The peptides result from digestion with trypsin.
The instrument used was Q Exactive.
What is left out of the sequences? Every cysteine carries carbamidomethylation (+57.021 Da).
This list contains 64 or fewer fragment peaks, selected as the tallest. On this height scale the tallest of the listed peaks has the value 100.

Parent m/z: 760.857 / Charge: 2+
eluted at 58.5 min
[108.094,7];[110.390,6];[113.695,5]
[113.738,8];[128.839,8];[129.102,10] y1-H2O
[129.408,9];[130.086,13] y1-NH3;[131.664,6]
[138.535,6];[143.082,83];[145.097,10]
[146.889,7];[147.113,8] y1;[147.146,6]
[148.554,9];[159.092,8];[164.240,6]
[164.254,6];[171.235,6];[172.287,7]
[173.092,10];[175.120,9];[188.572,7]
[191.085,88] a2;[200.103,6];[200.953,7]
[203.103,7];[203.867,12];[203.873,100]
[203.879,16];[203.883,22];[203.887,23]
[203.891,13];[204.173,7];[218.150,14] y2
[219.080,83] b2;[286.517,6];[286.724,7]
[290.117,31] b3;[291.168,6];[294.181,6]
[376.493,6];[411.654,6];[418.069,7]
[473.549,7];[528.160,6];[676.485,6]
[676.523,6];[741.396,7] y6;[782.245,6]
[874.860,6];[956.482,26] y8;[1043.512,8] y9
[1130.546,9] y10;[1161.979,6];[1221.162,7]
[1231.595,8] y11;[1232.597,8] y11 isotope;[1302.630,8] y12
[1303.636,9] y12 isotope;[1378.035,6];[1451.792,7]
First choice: SMATSSTNYFNVAK, 99%
Chemical formula: C65H101N17O23S; Monoisotopic mass: 1519.6977 Da; Bond coverage: 8 of 13; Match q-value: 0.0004; Precursor neutral mass: 1519.699 Da